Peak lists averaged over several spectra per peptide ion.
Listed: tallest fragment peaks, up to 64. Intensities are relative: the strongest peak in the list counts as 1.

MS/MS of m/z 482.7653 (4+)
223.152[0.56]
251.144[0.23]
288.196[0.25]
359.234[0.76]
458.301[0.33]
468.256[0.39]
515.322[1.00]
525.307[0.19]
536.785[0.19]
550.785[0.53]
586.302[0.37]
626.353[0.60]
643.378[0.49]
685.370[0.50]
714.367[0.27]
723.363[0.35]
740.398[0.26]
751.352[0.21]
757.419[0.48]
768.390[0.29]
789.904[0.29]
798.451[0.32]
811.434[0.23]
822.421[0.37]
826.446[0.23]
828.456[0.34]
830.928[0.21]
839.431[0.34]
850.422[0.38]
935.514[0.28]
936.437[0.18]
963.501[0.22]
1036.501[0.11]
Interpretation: HIVSC[Carbamidomethyl]RPLHANQGVAIR, probability 0.99
Calculated mass: 1927.0323 Da
Bond coverage: 11 of 16
Residues the ladder does not order: H1-I2, S4-P7, I16-R17
Peak labels: 288.196 -> y2 +IR, 359.234 -> y3 +A, 458.301 -> y4 +V, 515.322 -> y5 +G, 643.378 -> y6 +Q, 757.419 -> y7 +N, 828.456 -> y8 +A, 789.904 -> y14 2+, 839.431 -> y15 2+ +V, 251.144 -> b2 +HI, 850.422 -> b7, 963.501 -> b8 +L, 550.785 -> b9 2+ +H, 586.302 -> b10 2+ +A, 626.353 -> y6-NH3, 740.398 -> y7-NH3, 811.434 -> y8-NH3, 830.928 -> y15-NH3 2+, 223.152 -> a2, 822.421 -> a7, 935.514 -> a8

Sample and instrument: The sample comes from Zea mays. Fragmentation method: CID.